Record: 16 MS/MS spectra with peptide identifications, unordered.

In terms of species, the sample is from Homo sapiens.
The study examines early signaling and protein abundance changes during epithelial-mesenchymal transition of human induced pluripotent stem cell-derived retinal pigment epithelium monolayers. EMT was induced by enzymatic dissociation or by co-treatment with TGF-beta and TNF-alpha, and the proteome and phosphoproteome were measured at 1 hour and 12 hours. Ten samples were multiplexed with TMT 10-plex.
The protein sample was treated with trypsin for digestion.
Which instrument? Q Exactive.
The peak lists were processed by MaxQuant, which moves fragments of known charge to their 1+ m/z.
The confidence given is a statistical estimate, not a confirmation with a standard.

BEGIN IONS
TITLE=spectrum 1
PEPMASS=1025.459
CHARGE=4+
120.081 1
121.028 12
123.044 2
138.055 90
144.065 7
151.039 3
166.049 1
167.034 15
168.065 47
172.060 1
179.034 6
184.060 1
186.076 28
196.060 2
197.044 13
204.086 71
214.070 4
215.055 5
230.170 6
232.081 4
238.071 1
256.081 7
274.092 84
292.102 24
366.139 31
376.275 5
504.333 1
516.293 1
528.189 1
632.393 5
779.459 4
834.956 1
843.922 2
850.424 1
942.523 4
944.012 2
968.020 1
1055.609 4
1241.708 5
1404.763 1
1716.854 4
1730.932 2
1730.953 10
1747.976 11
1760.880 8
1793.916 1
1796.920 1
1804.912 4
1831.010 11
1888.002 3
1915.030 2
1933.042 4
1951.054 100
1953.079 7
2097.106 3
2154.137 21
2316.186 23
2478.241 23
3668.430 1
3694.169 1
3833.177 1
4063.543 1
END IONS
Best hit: (+229.16)-N(+2350.83)YSVLYFQQK(+229.16) - 0.90
Peak identities:
376.275	y1
504.333	y2
632.393	y3
779.459	y4
942.523	y5
1055.609	y6
1241.708	y8
1404.763	y9
138.055	oxonium HexNAc fragment
144.065	oxonium HexNAc fragment
168.065	oxonium HexNAc-2H2O
186.076	oxonium HexNAc-H2O
204.086	oxonium HexNAc
274.092	oxonium NeuAc-H2O
292.102	oxonium NeuAc
366.139	oxonium HexHexNAc
528.189	oxonium Hex2HexNAc
1747.976	Y0
1951.054	Y1
2097.106	Y1+Fuc
2154.137	Y2
2316.186	Y3
2478.241	Y4
120.081	imm(F)
230.170	whole tag

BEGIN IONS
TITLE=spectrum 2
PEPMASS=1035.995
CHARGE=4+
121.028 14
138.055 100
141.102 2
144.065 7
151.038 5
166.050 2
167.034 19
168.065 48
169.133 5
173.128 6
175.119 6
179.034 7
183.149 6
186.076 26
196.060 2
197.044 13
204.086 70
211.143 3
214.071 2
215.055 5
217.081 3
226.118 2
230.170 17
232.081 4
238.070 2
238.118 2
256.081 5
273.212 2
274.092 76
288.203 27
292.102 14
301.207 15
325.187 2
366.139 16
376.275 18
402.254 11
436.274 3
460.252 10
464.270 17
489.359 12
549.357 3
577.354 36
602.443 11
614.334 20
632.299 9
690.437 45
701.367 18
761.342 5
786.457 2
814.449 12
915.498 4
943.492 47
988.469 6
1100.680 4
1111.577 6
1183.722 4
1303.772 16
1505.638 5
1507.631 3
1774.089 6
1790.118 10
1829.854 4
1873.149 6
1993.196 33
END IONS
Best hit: (+229.16)-AYLLPNTSVIIK(+229.16), glycosylated (about 2351 Da of glycan, composition uncertain) - 0.90
Peak identities:
376.275	y1
489.359	y2
602.443	y3
1100.680	y8
301.207	b1
464.270	b2
577.354	b3
690.437	b4
273.212	a1
436.274	a2
549.357	a3
138.055	oxonium HexNAc fragment
144.065	oxonium HexNAc fragment
168.065	oxonium HexNAc-2H2O
186.076	oxonium HexNAc-H2O
204.086	oxonium HexNAc
274.092	oxonium NeuAc-H2O
292.102	oxonium NeuAc
366.139	oxonium HexHexNAc
1790.118	Y0
1993.196	Y1
183.149	internal LP-CO
211.143	internal LP
325.187	internal LPN
230.170	whole tag

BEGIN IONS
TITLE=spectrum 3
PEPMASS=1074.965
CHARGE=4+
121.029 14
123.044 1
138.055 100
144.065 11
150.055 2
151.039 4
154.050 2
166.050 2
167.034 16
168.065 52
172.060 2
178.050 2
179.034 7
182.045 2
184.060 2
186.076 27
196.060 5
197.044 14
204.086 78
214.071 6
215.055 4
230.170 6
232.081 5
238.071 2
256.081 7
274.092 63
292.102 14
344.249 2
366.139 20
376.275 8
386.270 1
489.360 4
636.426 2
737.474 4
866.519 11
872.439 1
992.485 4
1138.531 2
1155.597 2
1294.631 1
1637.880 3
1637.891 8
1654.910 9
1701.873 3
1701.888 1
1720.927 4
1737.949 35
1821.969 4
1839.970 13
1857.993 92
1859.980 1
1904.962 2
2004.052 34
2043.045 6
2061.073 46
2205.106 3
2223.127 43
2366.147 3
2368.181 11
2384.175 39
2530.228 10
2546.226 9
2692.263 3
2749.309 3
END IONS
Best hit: (+229.16)-NSSDETFLK(+229.16), glycosylated (about 2798 Da of glycan, composition uncertain) - 0.90
Peak identities:
376.275	y1
489.360	y2
636.426	y3
737.474	y4
866.519	y5
1155.597	y8
138.055	oxonium HexNAc fragment
144.065	oxonium HexNAc fragment
168.065	oxonium HexNAc-2H2O
186.076	oxonium HexNAc-H2O
204.086	oxonium HexNAc
274.092	oxonium NeuAc-H2O
292.102	oxonium NeuAc
366.139	oxonium HexHexNAc
1701.888	Y1
1904.962	Y2
230.170	whole tag

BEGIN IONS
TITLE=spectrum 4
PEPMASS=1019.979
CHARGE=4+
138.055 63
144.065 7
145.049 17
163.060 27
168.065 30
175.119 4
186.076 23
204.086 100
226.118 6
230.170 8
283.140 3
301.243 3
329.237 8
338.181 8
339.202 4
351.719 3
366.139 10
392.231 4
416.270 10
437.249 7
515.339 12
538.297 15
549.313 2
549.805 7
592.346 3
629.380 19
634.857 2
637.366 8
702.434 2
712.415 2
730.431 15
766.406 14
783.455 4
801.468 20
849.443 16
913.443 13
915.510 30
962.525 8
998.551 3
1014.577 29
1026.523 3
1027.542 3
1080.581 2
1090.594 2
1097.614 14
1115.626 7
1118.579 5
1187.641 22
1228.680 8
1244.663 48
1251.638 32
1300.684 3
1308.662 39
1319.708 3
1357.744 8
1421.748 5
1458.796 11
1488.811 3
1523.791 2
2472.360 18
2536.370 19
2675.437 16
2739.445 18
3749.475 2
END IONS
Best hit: (+229.16)-VSVNTAN(+1540.53)VTLGPQLM(+15.99)EVTVYR - 0.90
Peak identities:
175.119	y1
338.181	y2
437.249	y3
538.297	y4
637.366	y5
766.406	y6
913.443	y7
1026.523	y8
1251.638	y10
1308.662	y11
1421.748	y12
329.237	b1
416.270	b2
515.339	b3
629.380	b4
730.431	b5
801.468	b6
915.510	b7
1014.577	b8
1115.626	b9
849.443	y7-CH4SO
962.525	y8-CH4SO
1090.594	y9-CH4SO
1187.641	y10-CH4SO
1244.663	y11-CH4SO
1357.744	y12-CH4SO
1458.796	y13-CH4SO
712.415	b5-H2O
783.455	b6-H2O
1097.614	b9-H2O
301.243	a1
702.434	a5
138.055	oxonium HexNAc fragment
144.065	oxonium HexNAc fragment
168.065	oxonium HexNAc-2H2O
186.076	oxonium HexNAc-H2O
204.086	oxonium HexNAc
366.139	oxonium HexHexNAc
2536.370	Y0
2739.445	Y1
226.118	internal PQ
283.140	internal GPQ
339.202	internal PQL
230.170	whole tag

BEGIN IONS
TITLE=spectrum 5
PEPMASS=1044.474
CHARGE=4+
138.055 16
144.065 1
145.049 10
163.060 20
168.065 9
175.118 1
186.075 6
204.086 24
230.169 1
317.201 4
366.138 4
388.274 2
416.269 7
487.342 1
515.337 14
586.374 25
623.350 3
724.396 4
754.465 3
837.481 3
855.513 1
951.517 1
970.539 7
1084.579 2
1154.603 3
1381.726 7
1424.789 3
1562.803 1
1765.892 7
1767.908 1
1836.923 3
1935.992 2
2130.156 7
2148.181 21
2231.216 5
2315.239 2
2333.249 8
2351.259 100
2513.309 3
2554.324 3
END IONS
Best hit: (+229.16)-SVVAPATDGGLN(+2026.69)LTSTFLR - 0.90
Peak identities:
175.118	y1
623.350	y5
724.396	y6
837.481	y7
951.517	y8
1562.803	y15
317.201	b1
416.269	b2
515.337	b3
586.374	b4
754.465	b6
855.513	b7
970.539	b8
1084.579	b10
1424.789	b13
388.274	a2
487.342	a3
138.055	oxonium HexNAc fragment
144.065	oxonium HexNAc fragment
168.065	oxonium HexNAc-2H2O
186.075	oxonium HexNAc-H2O
204.086	oxonium HexNAc
366.138	oxonium HexHexNAc
2148.181	Y0
2351.259	Y1
2554.324	Y2
230.169	whole tag

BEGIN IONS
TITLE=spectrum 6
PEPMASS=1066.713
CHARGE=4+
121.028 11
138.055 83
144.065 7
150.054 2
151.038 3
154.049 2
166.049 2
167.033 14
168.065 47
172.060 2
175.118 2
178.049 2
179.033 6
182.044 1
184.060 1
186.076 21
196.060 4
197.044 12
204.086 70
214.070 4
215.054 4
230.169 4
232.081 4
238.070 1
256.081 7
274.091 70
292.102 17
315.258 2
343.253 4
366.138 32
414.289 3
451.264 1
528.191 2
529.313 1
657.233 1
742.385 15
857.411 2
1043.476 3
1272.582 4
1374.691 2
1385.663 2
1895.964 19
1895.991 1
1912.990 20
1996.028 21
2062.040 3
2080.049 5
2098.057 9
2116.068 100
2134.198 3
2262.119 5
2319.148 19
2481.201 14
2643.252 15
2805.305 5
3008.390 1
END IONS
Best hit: (+229.16)-LAN(+2350.83)LTQGEDQYYLR - 0.90
Peak identities:
175.118	y1
451.264	y3
742.385	y5
857.411	y6
1043.476	y8
1272.582	y10
1385.663	y11
343.253	b1
414.289	b2
315.258	a1
138.055	oxonium HexNAc fragment
144.065	oxonium HexNAc fragment
168.065	oxonium HexNAc-2H2O
186.076	oxonium HexNAc-H2O
204.086	oxonium HexNAc
274.091	oxonium NeuAc-H2O
292.102	oxonium NeuAc
366.138	oxonium HexHexNAc
528.191	oxonium Hex2HexNAc
657.233	oxonium HexHexNAcNeuAc
1912.990	Y0
2116.068	Y1
2262.119	Y1+Fuc
2319.148	Y2
2481.201	Y3
2643.252	Y4
2805.305	Y5
230.169	whole tag

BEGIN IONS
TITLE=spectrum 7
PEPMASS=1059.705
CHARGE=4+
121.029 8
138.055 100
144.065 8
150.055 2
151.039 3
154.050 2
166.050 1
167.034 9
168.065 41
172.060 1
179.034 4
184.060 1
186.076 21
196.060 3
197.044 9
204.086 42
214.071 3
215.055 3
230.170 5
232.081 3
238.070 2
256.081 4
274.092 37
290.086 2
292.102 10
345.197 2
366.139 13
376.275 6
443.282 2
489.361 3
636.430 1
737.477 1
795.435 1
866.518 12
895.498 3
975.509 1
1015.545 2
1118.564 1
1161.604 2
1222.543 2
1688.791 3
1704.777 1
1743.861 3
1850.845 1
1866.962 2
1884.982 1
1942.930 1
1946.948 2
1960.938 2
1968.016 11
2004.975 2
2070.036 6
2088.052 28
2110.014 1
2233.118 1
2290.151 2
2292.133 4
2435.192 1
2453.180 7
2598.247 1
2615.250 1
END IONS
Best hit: (+229.16)-NDRN(+2350.83)SSDETFLK(+229.16) as its M+1 isotope - 0.90
Peak identities:
376.275	y1
489.361	y2
636.430	y3
737.477	y4
866.518	y5
138.055	oxonium HexNAc fragment
144.065	oxonium HexNAc fragment
168.065	oxonium HexNAc-2H2O
186.076	oxonium HexNAc-H2O
204.086	oxonium HexNAc
274.092	oxonium NeuAc-H2O
292.102	oxonium NeuAc
366.139	oxonium HexHexNAc
2233.118	Y1+Fuc
2290.151	Y2
230.170	whole tag

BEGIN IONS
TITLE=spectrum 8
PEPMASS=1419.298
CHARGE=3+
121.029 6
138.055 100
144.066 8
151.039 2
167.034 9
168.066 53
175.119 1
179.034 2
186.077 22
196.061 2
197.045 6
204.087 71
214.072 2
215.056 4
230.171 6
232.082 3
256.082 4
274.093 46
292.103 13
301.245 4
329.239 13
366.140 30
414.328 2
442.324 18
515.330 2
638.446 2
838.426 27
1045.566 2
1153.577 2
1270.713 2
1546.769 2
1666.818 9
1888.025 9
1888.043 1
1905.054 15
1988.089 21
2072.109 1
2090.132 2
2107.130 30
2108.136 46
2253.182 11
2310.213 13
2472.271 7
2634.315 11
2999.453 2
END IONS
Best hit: (+229.16)-VLPVNVTDYC(+57.02)QLVR, glycosylated (about 2351 Da of glycan, composition uncertain) - 0.90
Peak identities:
175.119	y1
515.330	y4
838.426	y6
1153.577	y9
329.239	b1
442.324	b2
638.446	b4
301.245	a1
414.328	a2
138.055	oxonium HexNAc fragment
144.066	oxonium HexNAc fragment
168.066	oxonium HexNAc-2H2O
186.077	oxonium HexNAc-H2O
204.087	oxonium HexNAc
274.093	oxonium NeuAc-H2O
292.103	oxonium NeuAc
366.140	oxonium HexHexNAc
1905.054	Y0
2108.136	Y1
230.171	whole tag

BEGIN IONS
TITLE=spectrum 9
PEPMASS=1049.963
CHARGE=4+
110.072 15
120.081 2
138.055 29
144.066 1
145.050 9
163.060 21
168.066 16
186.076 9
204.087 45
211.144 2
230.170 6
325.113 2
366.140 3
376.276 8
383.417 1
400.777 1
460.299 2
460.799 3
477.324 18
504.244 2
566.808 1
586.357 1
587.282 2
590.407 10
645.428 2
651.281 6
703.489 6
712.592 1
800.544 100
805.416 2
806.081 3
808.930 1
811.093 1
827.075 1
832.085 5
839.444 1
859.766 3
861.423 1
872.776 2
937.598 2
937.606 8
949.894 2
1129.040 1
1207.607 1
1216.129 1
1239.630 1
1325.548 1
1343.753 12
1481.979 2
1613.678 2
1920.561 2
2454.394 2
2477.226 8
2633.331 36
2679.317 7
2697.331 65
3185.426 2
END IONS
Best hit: (+229.16)-C(+57.02)NM(+15.99)IN(+1702.58)GTDGDSFHPLITK(+229.16) - 0.90
Peak identities:
376.276	y1
477.324	y2
590.407	y3
703.489	y4
800.544	y5
400.777	y5(2+)
937.606	y6
586.357	y8(2+)
1343.753	y10
808.930	y13(2+)
504.244	b2
651.281	b3
460.299	y2-NH3
587.282	b3-CH4SO
138.055	oxonium HexNAc fragment
144.066	oxonium HexNAc fragment
168.066	oxonium HexNAc-2H2O
186.076	oxonium HexNAc-H2O
204.087	oxonium HexNAc
366.140	oxonium HexHexNAc
832.085	Y0(3+)
2697.331	Y1
211.144	internal PL
110.072	imm(H)
120.081	imm(F)
230.170	whole tag

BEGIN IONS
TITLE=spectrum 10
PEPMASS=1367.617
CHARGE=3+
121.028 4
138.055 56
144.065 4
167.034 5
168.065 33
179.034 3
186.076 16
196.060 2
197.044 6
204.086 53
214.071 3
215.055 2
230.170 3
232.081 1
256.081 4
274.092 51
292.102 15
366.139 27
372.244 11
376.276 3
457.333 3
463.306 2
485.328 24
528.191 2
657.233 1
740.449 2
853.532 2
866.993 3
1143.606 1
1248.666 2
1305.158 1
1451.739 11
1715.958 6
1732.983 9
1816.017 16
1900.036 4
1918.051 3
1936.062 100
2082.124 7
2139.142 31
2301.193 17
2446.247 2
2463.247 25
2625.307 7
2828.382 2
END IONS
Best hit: (+229.16)-AAIPSALDTNSSK(+229.16) carrying about 2368 Da of N-glycan of unsettled composition - 0.90
Peak identities:
376.276	y1
463.306	y2
1248.666	y10
372.244	b2
485.328	b3
740.449	b6
853.532	b7
457.333	a3
138.055	oxonium HexNAc fragment
144.065	oxonium HexNAc fragment
168.065	oxonium HexNAc-2H2O
186.076	oxonium HexNAc-H2O
204.086	oxonium HexNAc
274.092	oxonium NeuAc-H2O
292.102	oxonium NeuAc
366.139	oxonium HexHexNAc
528.191	oxonium Hex2HexNAc
657.233	oxonium HexHexNAcNeuAc
866.993	Y0(2+)
1732.983	Y0
1936.062	Y1
2082.124	Y1+Fuc
2139.142	Y2
2301.193	Y3
2463.247	Y4
2625.307	Y5
230.170	whole tag

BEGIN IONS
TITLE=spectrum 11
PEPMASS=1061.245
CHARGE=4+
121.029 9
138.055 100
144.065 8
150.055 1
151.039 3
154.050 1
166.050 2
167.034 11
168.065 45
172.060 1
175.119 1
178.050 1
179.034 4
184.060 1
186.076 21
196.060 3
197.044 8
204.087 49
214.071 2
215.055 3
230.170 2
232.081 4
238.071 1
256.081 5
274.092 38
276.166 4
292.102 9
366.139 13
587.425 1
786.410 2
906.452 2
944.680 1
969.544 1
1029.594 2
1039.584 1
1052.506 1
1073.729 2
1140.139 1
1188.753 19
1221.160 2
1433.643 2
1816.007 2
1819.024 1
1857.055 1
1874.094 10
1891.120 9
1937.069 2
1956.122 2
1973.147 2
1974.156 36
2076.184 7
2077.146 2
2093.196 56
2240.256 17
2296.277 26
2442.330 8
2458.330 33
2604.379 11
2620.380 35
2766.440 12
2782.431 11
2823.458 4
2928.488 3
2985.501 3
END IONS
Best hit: (+229.16)-K(+229.16)K(+229.16)EDALN(+2350.83)ETR - 0.90
Peak identities:
175.119	y1
276.166	y2
587.425	b1
944.680	b2
1073.729	b3
1188.753	b4
138.055	oxonium HexNAc fragment
144.065	oxonium HexNAc fragment
168.065	oxonium HexNAc-2H2O
186.076	oxonium HexNAc-H2O
204.087	oxonium HexNAc
274.092	oxonium NeuAc-H2O
292.102	oxonium NeuAc
366.139	oxonium HexHexNAc
1891.120	Y0
2240.256	Y1+Fuc
230.170	whole tag

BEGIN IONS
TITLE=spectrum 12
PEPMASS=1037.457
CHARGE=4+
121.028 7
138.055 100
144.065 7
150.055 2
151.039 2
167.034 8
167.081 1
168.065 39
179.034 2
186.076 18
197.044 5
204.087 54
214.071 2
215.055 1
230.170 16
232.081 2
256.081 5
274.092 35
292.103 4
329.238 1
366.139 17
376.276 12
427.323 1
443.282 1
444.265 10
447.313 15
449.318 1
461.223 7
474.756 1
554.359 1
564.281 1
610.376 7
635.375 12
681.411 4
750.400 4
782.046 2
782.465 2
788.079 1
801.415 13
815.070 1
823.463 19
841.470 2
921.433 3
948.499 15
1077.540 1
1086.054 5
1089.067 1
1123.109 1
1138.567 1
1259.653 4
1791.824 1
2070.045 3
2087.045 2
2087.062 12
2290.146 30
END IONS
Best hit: (+229.16)-VDLEDFENNTAYAK(+229.16) plus an N-glycan near 2060 Da; its composition is open - 0.90
Peak identities:
376.276	y1
447.313	y2
610.376	y3
681.411	y4
782.465	y5
329.238	b1
444.265	b2
801.415	b5
948.499	b6
1077.540	b7
138.055	oxonium HexNAc fragment
144.065	oxonium HexNAc fragment
168.065	oxonium HexNAc-2H2O
186.076	oxonium HexNAc-H2O
204.087	oxonium HexNAc
274.092	oxonium NeuAc-H2O
292.103	oxonium NeuAc
366.139	oxonium HexHexNAc
2087.062	Y0
2290.146	Y1
230.170	whole tag

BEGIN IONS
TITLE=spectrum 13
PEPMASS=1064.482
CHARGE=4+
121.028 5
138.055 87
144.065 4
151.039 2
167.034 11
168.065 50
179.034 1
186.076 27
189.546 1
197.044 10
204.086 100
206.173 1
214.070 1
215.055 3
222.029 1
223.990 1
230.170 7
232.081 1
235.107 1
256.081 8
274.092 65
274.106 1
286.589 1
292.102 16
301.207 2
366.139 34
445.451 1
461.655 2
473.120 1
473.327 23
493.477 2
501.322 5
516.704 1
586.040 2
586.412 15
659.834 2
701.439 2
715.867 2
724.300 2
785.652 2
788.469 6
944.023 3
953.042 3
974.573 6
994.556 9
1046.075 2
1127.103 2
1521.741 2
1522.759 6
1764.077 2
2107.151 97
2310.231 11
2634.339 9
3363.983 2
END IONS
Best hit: (+229.16)-ATVSIN(+2350.83)DSVSDLPK(+229.16) - 0.90
Peak identities:
473.327	y2
586.412	y3
788.469	y5
974.573	y7
301.207	b1
501.322	b3
701.439	b5
138.055	oxonium HexNAc fragment
144.065	oxonium HexNAc fragment
168.065	oxonium HexNAc-2H2O
186.076	oxonium HexNAc-H2O
204.086	oxonium HexNAc
274.092	oxonium NeuAc-H2O
292.102	oxonium NeuAc
366.139	oxonium HexHexNAc
1127.103	Y1+Fuc(2+)
2107.151	Y1
2310.231	Y2
2634.339	Y4
230.170	whole tag

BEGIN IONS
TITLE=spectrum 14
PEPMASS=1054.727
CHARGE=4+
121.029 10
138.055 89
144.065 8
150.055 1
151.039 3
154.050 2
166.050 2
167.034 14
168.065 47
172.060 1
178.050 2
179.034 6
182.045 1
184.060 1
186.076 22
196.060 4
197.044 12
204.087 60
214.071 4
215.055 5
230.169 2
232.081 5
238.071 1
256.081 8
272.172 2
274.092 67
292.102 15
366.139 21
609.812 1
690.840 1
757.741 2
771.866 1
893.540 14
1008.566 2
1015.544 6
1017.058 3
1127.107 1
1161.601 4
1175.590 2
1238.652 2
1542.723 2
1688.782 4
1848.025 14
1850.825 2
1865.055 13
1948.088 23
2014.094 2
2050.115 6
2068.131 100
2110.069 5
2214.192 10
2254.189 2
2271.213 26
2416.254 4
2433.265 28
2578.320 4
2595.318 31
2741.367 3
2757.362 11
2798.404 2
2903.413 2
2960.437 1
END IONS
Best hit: (+229.16)-GLN(+2350.83)LTEDTYK(+229.16)PR - 0.90
Peak identities:
272.172	y2
893.540	y5
1008.566	y6
1238.652	y8
138.055	oxonium HexNAc fragment
144.065	oxonium HexNAc fragment
168.065	oxonium HexNAc-2H2O
186.076	oxonium HexNAc-H2O
204.087	oxonium HexNAc
274.092	oxonium NeuAc-H2O
292.102	oxonium NeuAc
366.139	oxonium HexHexNAc
757.741	Y2(3+)
1865.055	Y0
2068.131	Y1
2214.192	Y1+Fuc
2271.213	Y2
2433.265	Y3
2595.318	Y4
2757.362	Y5
230.169	whole tag

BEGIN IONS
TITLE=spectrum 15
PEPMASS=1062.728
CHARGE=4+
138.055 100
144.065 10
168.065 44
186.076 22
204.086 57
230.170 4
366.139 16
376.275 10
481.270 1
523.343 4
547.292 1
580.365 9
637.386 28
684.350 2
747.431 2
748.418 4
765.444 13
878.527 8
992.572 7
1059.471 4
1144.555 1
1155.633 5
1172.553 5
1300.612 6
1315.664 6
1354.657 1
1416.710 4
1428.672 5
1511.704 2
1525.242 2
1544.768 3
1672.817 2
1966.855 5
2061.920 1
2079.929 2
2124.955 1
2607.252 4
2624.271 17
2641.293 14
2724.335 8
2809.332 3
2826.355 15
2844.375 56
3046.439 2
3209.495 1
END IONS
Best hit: (+229.16)-NHTC(+57.02)NLQQTC(+57.02)YNLQGGFK(+229.16) plus an N-glycan near 1607 Da; its composition is open - 0.90
Peak identities:
376.275	y1
523.343	y2
580.365	y3
637.386	y4
765.444	y5
878.527	y6
992.572	y7
1155.633	y8
1315.664	y9
1416.710	y10
1544.768	y11
1672.817	y12
481.270	b2
2061.920	b15
748.418	y5-NH3
138.055	oxonium HexNAc fragment
144.065	oxonium HexNAc fragment
168.065	oxonium HexNAc-2H2O
186.076	oxonium HexNAc-H2O
204.086	oxonium HexNAc
366.139	oxonium HexHexNAc
2641.293	Y0
2844.375	Y1
3209.495	Y3
230.170	whole tag

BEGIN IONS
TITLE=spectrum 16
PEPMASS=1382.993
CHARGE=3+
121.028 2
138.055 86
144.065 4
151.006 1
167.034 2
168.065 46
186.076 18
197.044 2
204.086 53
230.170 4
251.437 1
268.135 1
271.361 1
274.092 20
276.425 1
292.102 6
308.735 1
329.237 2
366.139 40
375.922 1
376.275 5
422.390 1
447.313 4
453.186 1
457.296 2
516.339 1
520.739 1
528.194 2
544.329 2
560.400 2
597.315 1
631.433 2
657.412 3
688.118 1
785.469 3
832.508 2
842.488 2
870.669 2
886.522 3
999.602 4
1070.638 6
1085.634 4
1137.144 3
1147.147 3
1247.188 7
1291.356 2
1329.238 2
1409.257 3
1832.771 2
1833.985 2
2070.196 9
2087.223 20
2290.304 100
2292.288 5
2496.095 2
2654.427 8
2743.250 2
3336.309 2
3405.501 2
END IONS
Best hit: (+229.16)-VQSLQTLAANNSALAK(+229.16) carrying about 2060 Da of N-glycan of unsettled composition - 0.90
Peak identities:
376.275	y1
447.313	y2
560.400	y3
631.433	y4
832.508	y6
329.237	b1
457.296	b2
544.329	b3
657.412	b4
785.469	b5
886.522	b6
999.602	b7
1070.638	b8
516.339	a3
138.055	oxonium HexNAc fragment
144.065	oxonium HexNAc fragment
168.065	oxonium HexNAc-2H2O
186.076	oxonium HexNAc-H2O
204.086	oxonium HexNAc
274.092	oxonium NeuAc-H2O
292.102	oxonium NeuAc
366.139	oxonium HexHexNAc
528.194	oxonium Hex2HexNAc
1247.188	Y2(2+)
1409.257	Y4(2+)
2087.223	Y0
2290.304	Y1
230.170	whole tag